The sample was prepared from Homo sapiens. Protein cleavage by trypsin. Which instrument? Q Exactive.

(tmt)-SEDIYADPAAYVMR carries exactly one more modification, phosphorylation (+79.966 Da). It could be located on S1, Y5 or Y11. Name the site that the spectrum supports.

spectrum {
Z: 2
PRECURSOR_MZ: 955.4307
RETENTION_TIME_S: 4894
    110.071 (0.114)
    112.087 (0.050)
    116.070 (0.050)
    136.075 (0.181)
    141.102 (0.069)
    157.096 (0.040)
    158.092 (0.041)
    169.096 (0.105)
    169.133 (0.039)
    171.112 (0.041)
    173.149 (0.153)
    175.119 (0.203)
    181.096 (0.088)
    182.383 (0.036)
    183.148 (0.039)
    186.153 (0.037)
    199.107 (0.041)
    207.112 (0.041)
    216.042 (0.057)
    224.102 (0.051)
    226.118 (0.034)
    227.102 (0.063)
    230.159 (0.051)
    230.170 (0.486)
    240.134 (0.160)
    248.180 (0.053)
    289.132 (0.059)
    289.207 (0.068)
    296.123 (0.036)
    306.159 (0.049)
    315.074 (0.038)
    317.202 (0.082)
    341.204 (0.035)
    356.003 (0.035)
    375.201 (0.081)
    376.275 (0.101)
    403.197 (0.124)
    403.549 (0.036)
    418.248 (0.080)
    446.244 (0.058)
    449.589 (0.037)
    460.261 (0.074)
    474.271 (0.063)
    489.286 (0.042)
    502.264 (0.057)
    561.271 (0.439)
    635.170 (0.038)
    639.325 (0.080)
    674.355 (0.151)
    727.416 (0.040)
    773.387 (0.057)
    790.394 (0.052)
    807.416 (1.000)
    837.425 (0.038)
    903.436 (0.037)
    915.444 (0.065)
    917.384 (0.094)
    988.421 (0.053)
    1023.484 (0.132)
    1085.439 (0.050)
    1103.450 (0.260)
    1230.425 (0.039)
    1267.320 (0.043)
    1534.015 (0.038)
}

The location is Y5: (tmt)-SEDIY(ph)ADPAAYVMR. Take b1 at 317.202, b3 at 561.271 and b4 at 674.355: this evidence fits Y5 and not S1. A fit to y7 at 807.416, b5 at 917.384 and b7 at 1103.450 is obtained with Y5 and not with Y11.

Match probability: 99%
Identified fragments: 112.09 [Imm-R-NH3]; 136.08 [Imm-Y]; 141.10 [PA-CO internal]; 158.09 [y1-NH3]; 169.10 [PA internal]; 175.12 [y1]; 216.04 [Imm-Y(ph)]; 230.17 [tag ion]; 240.13 [PAA internal]; 289.13 [y2-NH3]; 289.21 [a1]; 306.16 [y2]; 315.07 [Y(ph)A internal]; 317.20 [b1]; 403.20 [PAAY internal]; 418.25 [a2]; 446.24 [b2]; 502.26 [PAAYV internal]; 561.27 [b3]; 639.33 [y5]; 674.36 [b4]; 790.39 [y7-NH3]; 807.42 [y7]; 917.38 [b5]; 988.42 [b6]; 1085.44 [b7-H2O]; 1103.45 [b7]